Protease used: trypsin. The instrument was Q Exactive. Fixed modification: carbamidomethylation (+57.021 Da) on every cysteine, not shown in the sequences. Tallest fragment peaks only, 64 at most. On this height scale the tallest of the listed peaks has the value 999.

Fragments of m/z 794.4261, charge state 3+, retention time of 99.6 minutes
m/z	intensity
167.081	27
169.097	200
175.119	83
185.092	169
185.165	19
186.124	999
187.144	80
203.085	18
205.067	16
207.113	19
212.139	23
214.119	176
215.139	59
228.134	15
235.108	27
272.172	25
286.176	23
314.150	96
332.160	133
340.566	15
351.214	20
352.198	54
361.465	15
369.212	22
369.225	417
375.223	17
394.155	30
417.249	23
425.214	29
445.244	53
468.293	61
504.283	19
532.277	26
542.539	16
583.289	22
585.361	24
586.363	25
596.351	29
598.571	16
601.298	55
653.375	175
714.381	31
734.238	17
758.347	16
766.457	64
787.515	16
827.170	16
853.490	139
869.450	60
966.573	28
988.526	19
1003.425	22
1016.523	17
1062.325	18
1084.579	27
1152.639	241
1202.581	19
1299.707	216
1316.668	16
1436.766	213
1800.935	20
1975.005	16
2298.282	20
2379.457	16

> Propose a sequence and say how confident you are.
NVPSFLSSIHFGEISLGQVPPR
Confidence in the match: near certain, 99%

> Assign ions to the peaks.
y1: 175.119
y2: 272.172
y3: 369.225
y4: 468.293
y5: 596.351
y6: 653.375
y7: 766.457
y8: 853.490
y9: 966.573
y11: 1152.639
y12: 1299.707
y13: 1436.766
y20(2+): 1084.579
b2: 214.119
y3-18: 351.214
y3-17: 352.198
y7-17(2+): 375.223
a2: 186.124
internal PS-18: 167.081
internal PS: 185.092
internal SF-28: 207.113
internal QV: 228.134
internal SF: 235.108
internal PSF-18: 314.150
internal PSF: 332.160
internal SSIH: 425.214
internal PSFL: 445.244
internal PSFLS: 532.277

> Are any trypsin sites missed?
None were missed.

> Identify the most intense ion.
m/z 186.124 is identified as a2, representing the first 2 residues (NV), charge 1+, minus CO.